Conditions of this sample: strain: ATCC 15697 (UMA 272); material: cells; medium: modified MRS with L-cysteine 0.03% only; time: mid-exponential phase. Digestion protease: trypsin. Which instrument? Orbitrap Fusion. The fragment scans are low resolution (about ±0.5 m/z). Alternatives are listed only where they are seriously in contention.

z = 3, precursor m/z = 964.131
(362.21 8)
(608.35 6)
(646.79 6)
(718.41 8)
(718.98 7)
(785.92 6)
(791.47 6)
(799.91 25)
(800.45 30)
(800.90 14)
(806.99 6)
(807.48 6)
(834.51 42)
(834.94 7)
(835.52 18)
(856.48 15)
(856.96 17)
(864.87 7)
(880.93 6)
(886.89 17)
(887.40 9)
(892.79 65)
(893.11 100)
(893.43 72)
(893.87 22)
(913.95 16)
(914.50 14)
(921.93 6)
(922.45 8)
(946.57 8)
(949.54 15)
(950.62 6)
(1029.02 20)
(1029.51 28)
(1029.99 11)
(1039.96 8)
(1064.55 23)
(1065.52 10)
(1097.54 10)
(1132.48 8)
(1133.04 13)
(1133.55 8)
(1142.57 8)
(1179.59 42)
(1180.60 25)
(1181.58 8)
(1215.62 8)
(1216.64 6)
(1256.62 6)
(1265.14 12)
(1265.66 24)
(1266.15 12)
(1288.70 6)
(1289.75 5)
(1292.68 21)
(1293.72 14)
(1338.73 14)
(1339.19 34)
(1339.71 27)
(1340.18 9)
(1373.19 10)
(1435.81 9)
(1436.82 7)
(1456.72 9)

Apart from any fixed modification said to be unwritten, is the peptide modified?
No reportable modification.

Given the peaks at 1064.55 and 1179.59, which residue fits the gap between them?
The residue mass of aspartate (D) is 115.03, which matches the gap of 115.04.

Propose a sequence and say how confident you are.
- ITPTTLADGRDFFYLDDDPEFVSGAK: 99%

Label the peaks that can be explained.
- y4, 362.21
- y6, 608.35
- y12(2+), 646.79
- b13(2+), 718.41
- b14(2+), 799.91
- y8, 834.51
- b15(2+), 856.48
- y24(3+), 893.11
- b16(2+), 913.95
- y9, 949.54
- y9 iso1, 950.62
- b18(2+), 1029.02
- y18(2+), 1039.96
- y10, 1064.55
- y10 iso1, 1065.52
- y20(2+), 1132.48
- y11, 1179.59
- y11 iso1, 1180.60
- b21(2+), 1215.62
- b22(2+), 1265.14
- b12, 1288.70
- b12 iso1, 1289.75
- y12, 1292.68
- y12 iso1, 1293.72
- y24(2+), 1338.73
- b13, 1435.81
- b13 iso1, 1436.82

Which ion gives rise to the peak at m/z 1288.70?
m/z 1288.70, ion b12, the first 12 residues (ITPTTLADGRDF), charge 1+.